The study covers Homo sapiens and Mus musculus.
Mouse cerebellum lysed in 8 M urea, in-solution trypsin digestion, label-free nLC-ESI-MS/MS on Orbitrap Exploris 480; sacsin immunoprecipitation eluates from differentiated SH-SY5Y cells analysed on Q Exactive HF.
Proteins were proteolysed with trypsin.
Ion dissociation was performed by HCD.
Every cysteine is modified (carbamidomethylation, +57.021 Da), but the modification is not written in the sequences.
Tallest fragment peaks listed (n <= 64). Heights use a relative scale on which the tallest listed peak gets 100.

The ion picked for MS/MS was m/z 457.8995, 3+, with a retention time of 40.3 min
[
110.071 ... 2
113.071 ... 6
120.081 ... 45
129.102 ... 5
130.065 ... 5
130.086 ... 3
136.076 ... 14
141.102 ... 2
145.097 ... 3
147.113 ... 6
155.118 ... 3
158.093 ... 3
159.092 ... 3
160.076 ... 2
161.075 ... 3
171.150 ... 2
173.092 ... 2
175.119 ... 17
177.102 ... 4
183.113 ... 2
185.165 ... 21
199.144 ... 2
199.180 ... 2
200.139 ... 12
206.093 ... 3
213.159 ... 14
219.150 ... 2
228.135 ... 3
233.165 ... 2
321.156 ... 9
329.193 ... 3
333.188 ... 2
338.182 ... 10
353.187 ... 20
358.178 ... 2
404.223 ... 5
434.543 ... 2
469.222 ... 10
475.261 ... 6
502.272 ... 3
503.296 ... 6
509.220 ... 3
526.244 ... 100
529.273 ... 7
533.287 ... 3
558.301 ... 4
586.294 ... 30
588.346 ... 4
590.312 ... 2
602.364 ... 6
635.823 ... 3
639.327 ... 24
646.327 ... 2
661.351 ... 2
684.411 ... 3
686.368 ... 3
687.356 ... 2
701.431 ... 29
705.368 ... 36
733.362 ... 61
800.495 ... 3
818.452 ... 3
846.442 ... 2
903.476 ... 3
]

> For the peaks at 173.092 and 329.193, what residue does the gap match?
It works out to 156.101, which fits arginine (R) (residue mass 156.101).

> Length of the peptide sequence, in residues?
12 amino acid residues.

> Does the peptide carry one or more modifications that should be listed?
Negative.

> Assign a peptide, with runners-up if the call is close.
TARAEGFLGMYR
Confidence in the match: 99%

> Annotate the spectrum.
175.119 → y1
338.182 → y2
469.222 → y3
526.244 → y4
639.327 → y5
635.823 → y11^2
173.092 → b2
329.193 → b3
529.273 → b5
586.294 → b6
733.362 → b7
846.442 → b8
903.476 → b9
158.093 → y1-NH3
321.156 → y2-NH3
509.220 → y4-NH3
358.178 → b7-H2O^2
145.097 → a2
558.301 → a6
705.368 → a7
818.452 → a8
120.081 → imm F
136.076 → imm Y
Another precursor seems to contribute: VFTSWTGGGAAASR (3+, m/z 456.56): y3 333.188, y4 404.223, y5 475.261, y8 646.327